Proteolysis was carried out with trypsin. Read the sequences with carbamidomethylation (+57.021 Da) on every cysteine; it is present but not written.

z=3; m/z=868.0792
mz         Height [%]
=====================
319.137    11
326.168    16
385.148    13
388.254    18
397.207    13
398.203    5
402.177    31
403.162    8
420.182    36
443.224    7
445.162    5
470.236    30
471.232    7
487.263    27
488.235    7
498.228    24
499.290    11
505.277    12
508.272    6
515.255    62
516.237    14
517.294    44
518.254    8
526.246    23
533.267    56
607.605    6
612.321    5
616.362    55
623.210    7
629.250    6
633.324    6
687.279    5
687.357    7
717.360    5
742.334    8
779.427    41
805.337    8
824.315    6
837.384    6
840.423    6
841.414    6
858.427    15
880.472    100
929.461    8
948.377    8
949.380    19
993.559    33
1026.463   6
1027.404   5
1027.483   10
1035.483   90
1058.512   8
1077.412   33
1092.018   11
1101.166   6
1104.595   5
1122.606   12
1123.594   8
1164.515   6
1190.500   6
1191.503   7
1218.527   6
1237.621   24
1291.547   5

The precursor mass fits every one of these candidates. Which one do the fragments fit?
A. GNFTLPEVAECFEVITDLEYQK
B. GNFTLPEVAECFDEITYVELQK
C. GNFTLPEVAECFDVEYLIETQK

Selected: B, GNFTLPEVAECFDEITYVELQK.

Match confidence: 99%
Peak annotations: 388.25 is y(3) +LQK, 517.29 is y(4) +E, 616.36 is y(5) +V, 779.43 is y(6) +Y, 880.47 is y(7) +T, 993.56 is y(8) +I, 1122.61 is y(9) +E, 1237.62 is y(10) +D, 837.38 is y(13)^2+ +ECF, 1035.48 is y(17)^2+, 1092.02 is y(18)^2+ +L, 319.14 is b(3) +GNF, 420.18 is b(4) +T, 533.27 is b(5) +L, 858.43 is b(8) +PEV, 929.46 is b(9) +A, 1058.51 is b(10) +E, 1218.53 is b(11) +C, 499.29 is y(4)-H2O, 1104.60 is y(9)-H2O, 1026.46 is y(17)-H2O^2+, 402.18 is b(4)-H2O, 403.16 is b(4)-NH3, 515.26 is b(5)-H2O, 516.24 is b(5)-NH3, 612.32 is b(6)-H2O, 742.33 is b(7)-NH3, 840.42 is b(8)-H2O, 841.41 is b(8)-NH3, 326.17 is int. PEV, 397.21 is int. PEVA, 526.25 is int. PEVAE